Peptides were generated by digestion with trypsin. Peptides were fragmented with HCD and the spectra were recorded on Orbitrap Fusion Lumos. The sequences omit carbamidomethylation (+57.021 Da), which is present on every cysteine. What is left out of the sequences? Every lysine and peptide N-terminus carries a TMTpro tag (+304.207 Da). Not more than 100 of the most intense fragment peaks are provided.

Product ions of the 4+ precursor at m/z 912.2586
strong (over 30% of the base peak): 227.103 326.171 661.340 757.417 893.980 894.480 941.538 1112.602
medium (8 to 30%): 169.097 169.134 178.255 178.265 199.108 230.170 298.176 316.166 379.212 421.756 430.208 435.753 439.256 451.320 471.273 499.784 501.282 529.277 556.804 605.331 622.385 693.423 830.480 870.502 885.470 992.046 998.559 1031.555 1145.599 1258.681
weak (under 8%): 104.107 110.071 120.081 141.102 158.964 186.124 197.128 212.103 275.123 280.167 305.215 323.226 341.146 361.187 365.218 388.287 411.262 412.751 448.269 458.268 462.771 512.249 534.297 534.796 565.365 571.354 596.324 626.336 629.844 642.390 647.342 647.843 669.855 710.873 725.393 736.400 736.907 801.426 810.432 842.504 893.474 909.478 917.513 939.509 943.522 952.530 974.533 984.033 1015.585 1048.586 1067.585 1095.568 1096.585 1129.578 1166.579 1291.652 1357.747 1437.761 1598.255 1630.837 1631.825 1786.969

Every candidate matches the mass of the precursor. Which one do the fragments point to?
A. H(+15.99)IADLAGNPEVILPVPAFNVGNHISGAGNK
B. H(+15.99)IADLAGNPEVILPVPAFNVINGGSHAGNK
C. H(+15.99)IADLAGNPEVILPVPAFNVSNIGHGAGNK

Option B. b and y ions that find a matching peak: 30 for A, 35 for B and 30 for C.

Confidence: probable, 90%
Fragment ions: 110.071 (Imm-H) | 120.081 (Imm-F) | 141.102 (internal PA-CO) | 169.097 (internal PA) | 169.134 (internal PV-CO) | 197.128 (internal PV) | 199.108 (internal PE-CO) | 212.103 (internal NP) | 227.103 (internal PE) | 305.215 (intact tag) | 316.166 (internal PAF) | 326.171 (internal PEV) | 341.146 (internal NPE) | 361.187 (internal FNV) | 365.218 (internal PVPA) | 379.212 (b4²⁺) | 430.208 (internal PAFN) | 435.753 (b5²⁺) | 439.256 (internal PEVI) | 451.320 (y1) | 458.268 (b1) | 471.273 (b6²⁺) | 499.784 (b7²⁺) | 529.277 (internal PAFNV) | 556.804 (b8²⁺) | 565.365 (y2) | 571.354 (b2) | 596.324 (y15³⁺) | 605.331 (b9²⁺) | 622.385 (y3) | 629.844 (y10²⁺) | 642.390 (b3) | 661.340 (b10-NH3²⁺) | 669.855 (b10²⁺) | 693.423 (y4) | 710.873 (b11-NH3²⁺) | 736.400 (y12²⁺) | 736.907 (y12²⁺+i) | 757.417 (b4) | 801.426 (y13-NH3²⁺) | 830.480 (y5) | 842.504 (a5) | 870.502 (b5) | 885.470 (y15-NH3²⁺) | 893.980 (y15²⁺) | 894.480 (y15²⁺+i) | 917.513 (y6) | 941.538 (b6) | 943.522 (y16²⁺) | 974.533 (y7) | 992.046 (y17²⁺) | 998.559 (b7) | 1031.555 (y8) | 1048.586 (y18²⁺) | 1095.568 (b8-NH3) | 1112.602 (b8) | 1145.599 (y9) | 1258.681 (y10) | 1357.747 (y11) | 1437.761 (b11) | 1786.969 (y15)